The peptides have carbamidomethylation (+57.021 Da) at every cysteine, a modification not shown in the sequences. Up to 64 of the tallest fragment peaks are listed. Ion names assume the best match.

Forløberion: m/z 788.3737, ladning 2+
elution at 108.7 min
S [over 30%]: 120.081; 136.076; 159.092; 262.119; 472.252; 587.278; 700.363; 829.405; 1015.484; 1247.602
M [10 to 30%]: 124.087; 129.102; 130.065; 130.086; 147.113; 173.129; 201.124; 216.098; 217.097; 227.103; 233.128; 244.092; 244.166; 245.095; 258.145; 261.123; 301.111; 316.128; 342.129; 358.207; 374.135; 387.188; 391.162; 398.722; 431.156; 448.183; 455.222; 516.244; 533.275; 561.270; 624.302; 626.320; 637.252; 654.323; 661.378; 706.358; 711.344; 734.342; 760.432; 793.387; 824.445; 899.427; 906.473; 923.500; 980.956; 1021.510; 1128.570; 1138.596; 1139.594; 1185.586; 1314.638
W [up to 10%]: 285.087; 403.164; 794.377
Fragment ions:
120.08,imm. F
129.10,y1-H2O
130.09,y1-NH3
147.11,y1
159.09,imm. W
216.10,int(NE-CO)
244.09,int(NE)
244.17,y2
245.10,b2-NH3
262.12,b2
316.13,int(WE)
358.21,y3
374.14,b3-NH3
391.16,b3
431.16,b4-NH3
448.18,b4
455.22,y4-NH3
472.25,y4
533.28,a5
561.27,b5
587.28,y5
700.36,y6
829.41,y7
1015.48,y8
1128.57,y9
1185.59,y10
1314.64,y11
Potential peptides:
1. FNEGLWEIDNNPK (very strong)
Mods: none | Elemental formula: C71H102N18O23 | Theoretical neutral mass: 1574.7365 Da | Matched intensity: 54% | Taxon: Homo sapiens | Measured neutral mass: 1574.733 Da | Order not shown by the fragments: F1-N2

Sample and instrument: The sample material stems from Homo sapiens. How were the ions fragmented? By HCD.